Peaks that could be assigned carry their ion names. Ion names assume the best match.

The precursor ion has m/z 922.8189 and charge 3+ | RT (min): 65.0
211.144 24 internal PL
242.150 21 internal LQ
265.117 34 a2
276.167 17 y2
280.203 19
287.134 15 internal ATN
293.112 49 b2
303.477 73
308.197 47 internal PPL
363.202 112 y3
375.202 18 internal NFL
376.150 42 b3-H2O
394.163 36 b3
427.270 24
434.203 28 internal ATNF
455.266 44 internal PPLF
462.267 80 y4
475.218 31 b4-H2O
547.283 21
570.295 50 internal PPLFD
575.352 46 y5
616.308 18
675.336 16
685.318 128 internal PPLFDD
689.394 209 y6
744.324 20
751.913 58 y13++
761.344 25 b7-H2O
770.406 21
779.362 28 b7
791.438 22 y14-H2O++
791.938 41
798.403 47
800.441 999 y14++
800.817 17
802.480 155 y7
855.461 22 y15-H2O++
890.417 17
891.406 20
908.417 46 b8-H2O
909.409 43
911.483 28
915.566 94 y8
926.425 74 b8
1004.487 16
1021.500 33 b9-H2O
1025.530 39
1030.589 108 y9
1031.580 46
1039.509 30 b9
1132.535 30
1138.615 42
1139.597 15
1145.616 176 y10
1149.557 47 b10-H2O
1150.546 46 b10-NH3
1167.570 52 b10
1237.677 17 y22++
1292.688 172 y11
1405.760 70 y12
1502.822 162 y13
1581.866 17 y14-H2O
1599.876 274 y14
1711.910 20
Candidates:
1. YETVATNFLQPPLFDDLINLVSTR: 99%
Modifications: none
Formula: C127H196N30O39
Cleavages seen: 18 of 23
Protein match: LD10016p (Dmel\CG2004, Q9W3C3)
Location: 235-258
Order taken from the database: Y1-E2, V4-N7, T23-R24

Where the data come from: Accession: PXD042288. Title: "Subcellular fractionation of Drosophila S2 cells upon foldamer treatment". Sample organism: Drosophila melanogaster. The study examines how synthetic foldamers that mimic double-stranded DNA affect the chromatin-bound proteome, with a focus on interference with the origin recognition complex. Drosophila cells were grown with 10 µM foldamer or without foldamer for 48 h, then separated into subcellular fractions for proteomic comparison. Cells were separated with a subcellular protein fractionation kit with an adapted MNase step, then digested by iST with SP3. Peptides were run on nanoLC C18 with a 50-min gradient and DDA on a Q Exactive HF or Orbitrap Exploris 480. Sample details: material: cultured cells; medium: Schneider's Drosophila medium; time: 48 h. Enzyme: trypsin. Spectra from Q Exactive HF, fragmentation method HCD.